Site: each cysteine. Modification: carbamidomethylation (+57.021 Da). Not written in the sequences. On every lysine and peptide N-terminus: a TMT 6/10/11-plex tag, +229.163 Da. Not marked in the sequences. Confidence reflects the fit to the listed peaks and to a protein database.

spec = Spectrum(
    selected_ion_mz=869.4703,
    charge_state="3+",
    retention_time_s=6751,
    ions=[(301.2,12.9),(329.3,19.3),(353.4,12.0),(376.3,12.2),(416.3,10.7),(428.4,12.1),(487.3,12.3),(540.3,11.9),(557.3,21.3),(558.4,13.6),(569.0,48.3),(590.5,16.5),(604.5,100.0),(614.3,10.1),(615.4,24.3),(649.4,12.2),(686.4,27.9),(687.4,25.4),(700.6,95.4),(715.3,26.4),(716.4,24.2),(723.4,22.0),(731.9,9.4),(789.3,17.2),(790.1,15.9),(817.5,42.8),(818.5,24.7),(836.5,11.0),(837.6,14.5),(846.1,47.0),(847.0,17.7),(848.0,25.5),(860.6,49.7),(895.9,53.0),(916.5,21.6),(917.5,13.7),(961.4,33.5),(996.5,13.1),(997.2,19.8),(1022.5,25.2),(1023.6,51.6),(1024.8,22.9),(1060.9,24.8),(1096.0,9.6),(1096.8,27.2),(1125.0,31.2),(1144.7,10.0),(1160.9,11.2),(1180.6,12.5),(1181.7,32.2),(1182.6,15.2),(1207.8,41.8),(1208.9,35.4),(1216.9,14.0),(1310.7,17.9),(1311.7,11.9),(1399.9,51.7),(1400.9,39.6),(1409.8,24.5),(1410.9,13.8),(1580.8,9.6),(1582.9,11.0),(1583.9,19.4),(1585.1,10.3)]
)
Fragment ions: y4+ at 416.3, y5+ at 487.3, y6+ at 615.4, y7+ at 686.4, y8+ at 817.5, y9+ at 916.5, y11+ at 1144.7, y14+ at 1399.9, y14++ at 700.6, b1+ at 301.2, b6+ at 836.5, b8++ at 540.3, b9++ at 569.0, b10+ at 1207.8, b13++ at 731.9, b14++ at 789.3, b15++ at 846.1, b16++ at 895.9, b17++ at 961.4, b18++ at 996.5, b19++ at 1060.9, b21++ at 1125.0, b23++ at 1216.9, b10++ or b4-H2O+ at 604.5, y8+ isotope at 818.5, y9+ isotope at 917.5, b10+ isotope at 1208.9, y14+ isotope at 1400.9
Best candidate: AHLATIQDGAPSADLVMAQAGALR - 99%
PTMs: only the fixed ones
Formula: C109[13C]4H189N32[15N]O35S
Precursor error: +1.6 ppm
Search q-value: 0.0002
Observed mass: 2605.389 Da
Residues whose order the peaks leave open: H2-I6, Q7-D8, P11-A13, A22-L23

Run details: The origin of the sample is Paratrimastix pyriformis. Experimental condition: material: cells; tmt channels: differential centrifugation subcellular fractions (LOPIT). Enzymatic digestion was performed using trypsin. Peptides were fragmented with CID and the spectra were recorded on Orbitrap Fusion. The fragment scans are low resolution (about ±0.5 m/z).